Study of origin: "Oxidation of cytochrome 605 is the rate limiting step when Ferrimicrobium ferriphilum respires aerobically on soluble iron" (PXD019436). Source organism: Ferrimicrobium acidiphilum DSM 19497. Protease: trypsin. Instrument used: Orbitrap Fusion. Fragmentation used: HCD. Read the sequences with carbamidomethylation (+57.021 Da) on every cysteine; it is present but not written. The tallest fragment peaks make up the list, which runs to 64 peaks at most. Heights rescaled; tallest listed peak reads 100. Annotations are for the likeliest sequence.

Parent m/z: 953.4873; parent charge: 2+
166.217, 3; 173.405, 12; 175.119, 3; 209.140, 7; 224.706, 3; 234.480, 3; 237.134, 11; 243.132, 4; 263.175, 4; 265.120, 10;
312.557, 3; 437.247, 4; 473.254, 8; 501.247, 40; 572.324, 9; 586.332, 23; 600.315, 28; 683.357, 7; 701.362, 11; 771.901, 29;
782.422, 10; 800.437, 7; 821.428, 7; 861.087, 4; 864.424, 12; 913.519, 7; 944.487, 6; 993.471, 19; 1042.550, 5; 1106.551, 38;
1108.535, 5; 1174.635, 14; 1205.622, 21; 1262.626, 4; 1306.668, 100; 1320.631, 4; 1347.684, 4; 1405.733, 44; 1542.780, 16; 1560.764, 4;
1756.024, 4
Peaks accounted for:
mz,ion
175.119,y_1 +R
586.332,y_6
864.424,y_8 +YD
993.471,y_9 +E
1106.551,y_10 +L
1306.668,y_12 +TV
1405.733,y_13 +V
1542.780,y_14 +H
771.901,y_14(2+)
821.428,y_15(2+) +V
265.120,b_2 +TY
501.247,b_4 +VH
600.315,b_5 +V
701.362,b_6 +T
800.437,b_7 +V
913.519,b_8 +L
1042.550,b_9 +E
1205.622,b_10 +Y
683.357,b_6-H2O
782.422,b_7-H2O
473.254,a_4
572.324,a_5
944.487,prec-H2O(2+)
209.140,int VH-CO
237.134,int VH
243.132,int LE
Possible peptides:
1) TYVHVTVLEYDSGGPLR	99%
Chemical formula: C86H132N22O27
Precursor error: -1.7 ppm
Share of listed intensity explained: 87%
Bonds covered: 11 of 16
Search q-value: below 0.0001
Protein match: Uncharacterized protein (FEAC_24950, A0A0D8FU75)
Location: 90-106
Measured neutral mass: 1904.960 Da